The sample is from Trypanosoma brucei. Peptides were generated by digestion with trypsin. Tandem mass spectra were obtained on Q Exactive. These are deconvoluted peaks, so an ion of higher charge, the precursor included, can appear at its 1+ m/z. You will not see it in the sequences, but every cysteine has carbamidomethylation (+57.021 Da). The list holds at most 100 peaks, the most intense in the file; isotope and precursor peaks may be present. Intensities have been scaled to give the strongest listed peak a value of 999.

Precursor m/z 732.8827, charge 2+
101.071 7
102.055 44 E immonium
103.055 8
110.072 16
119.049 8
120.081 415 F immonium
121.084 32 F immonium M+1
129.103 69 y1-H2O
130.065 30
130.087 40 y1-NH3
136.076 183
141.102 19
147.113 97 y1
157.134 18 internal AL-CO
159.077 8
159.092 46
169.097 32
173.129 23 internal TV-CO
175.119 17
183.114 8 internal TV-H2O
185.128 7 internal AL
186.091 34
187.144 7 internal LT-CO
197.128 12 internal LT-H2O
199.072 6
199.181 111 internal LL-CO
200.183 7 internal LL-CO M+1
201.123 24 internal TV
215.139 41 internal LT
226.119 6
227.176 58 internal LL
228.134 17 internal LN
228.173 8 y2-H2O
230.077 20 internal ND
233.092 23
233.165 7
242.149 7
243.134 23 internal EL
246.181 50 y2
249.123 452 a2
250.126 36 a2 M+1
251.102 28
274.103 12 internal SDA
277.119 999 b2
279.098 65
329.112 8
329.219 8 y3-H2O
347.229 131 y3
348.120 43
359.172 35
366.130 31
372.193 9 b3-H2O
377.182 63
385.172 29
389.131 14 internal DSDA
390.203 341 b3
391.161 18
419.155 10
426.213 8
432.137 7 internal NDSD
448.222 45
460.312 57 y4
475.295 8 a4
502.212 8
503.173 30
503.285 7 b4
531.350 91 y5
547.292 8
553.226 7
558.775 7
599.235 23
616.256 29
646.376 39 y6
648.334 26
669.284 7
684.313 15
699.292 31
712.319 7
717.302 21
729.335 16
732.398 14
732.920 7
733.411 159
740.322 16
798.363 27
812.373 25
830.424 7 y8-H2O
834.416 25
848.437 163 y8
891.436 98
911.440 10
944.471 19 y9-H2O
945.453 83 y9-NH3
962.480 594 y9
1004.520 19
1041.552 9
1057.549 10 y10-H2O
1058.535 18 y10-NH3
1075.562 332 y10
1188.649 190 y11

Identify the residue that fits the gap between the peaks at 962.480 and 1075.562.
The match is leucine or isoleucine (L/I): gap 113.082, residue mass 113.084.

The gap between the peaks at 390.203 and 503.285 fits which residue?
The peaks are 113.082 apart, matching leucine or isoleucine (L/I) with residue mass 113.084.

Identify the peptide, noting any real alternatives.
FELLNDSDALTVK
Conf.: 99%
Close rivals: none close

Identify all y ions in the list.
y1, y2, y3, y4, y5, y6, y8, y9, y10 and y11.

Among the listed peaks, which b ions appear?
b2, b3 and b4.

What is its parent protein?
C2 domain-containing protein (Tb07.28B13.500, Q57WH0), residues 539 to 551.

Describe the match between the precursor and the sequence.
The m/z calculates to 732.8827, so the error is 0.0 ppm.